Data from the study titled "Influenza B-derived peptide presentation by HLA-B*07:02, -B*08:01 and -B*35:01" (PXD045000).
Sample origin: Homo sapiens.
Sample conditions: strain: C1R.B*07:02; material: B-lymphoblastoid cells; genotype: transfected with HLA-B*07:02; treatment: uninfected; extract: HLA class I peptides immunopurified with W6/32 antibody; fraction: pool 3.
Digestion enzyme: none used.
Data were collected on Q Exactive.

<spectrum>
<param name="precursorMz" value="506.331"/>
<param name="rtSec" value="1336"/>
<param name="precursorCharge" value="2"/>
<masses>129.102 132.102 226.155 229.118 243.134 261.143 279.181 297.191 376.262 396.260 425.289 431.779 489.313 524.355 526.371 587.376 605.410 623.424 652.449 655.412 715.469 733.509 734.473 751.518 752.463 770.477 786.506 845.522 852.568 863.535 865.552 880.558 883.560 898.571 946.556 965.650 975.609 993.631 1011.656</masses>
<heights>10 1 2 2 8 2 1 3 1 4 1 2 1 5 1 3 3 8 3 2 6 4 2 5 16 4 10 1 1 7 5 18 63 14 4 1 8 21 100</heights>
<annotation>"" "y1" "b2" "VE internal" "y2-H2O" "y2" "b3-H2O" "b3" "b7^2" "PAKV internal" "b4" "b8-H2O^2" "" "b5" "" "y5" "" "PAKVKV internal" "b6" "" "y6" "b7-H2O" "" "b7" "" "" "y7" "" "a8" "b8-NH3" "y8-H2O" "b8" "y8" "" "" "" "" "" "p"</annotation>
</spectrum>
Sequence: KPAKVKVEL
Reliability: 99%
Mods: none | Share of listed intensity explained: 75% | Cleavages seen: 8 of 8 | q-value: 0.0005